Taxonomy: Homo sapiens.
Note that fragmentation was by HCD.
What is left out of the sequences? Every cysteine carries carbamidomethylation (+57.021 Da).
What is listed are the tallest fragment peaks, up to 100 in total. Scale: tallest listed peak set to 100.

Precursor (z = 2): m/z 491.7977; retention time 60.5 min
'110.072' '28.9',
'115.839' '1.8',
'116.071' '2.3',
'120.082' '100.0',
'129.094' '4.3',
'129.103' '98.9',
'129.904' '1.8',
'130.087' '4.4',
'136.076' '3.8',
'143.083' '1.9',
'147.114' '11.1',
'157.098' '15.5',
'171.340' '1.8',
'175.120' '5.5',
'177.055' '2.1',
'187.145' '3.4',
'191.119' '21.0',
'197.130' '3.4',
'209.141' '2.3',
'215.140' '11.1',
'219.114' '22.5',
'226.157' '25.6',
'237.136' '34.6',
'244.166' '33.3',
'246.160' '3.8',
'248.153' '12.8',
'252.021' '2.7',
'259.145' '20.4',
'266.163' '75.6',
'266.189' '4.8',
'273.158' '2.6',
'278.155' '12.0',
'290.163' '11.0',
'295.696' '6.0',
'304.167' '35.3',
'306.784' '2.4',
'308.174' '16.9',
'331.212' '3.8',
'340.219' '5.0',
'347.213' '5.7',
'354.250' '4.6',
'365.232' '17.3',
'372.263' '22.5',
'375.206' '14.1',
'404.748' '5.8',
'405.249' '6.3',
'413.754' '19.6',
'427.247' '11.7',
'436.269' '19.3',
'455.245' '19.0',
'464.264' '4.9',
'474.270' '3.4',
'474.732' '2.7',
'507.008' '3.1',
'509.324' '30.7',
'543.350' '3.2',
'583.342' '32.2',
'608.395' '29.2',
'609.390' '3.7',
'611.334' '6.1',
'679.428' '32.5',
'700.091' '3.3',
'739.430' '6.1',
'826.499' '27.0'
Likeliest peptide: GVFAVHKPK - almost certain
Mods: none | Error: +4.9 ppm | Intensity explained: 83% | Cleavages seen: 7 of 8 | Source protein: Pseudouridylate synthase TRUB1 (TRUB1, Q8WWH5) | Residues: 70-78 | Taxon: Homo sapiens
Matched peaks: y1 at 147.114, y2 at 244.166, y3 at 372.263, y4 at 509.324, y5 at 608.395, y6 at 679.428, y6(2+) at 340.219, y7 at 826.499, y7(2+) at 413.754, b2 at 157.098, b3 at 304.167, b4 at 375.206, b5 at 474.270, b6 at 611.334, b7 at 739.430, y1-NH3 at 130.087, y2-H2O at 226.157, y3-H2O at 354.250, a2 at 129.103, a4 at 347.213, a6 at 583.342, int. FA-CO at 191.119, int. VH-CO at 209.141, int. FA at 219.114, int. VH at 237.136, int. HK at 266.163, int. AVH at 308.174, int. VHK at 365.232, int. AVHK at 436.269, int. FAVH at 455.245, imm. H at 110.072, imm. F at 120.082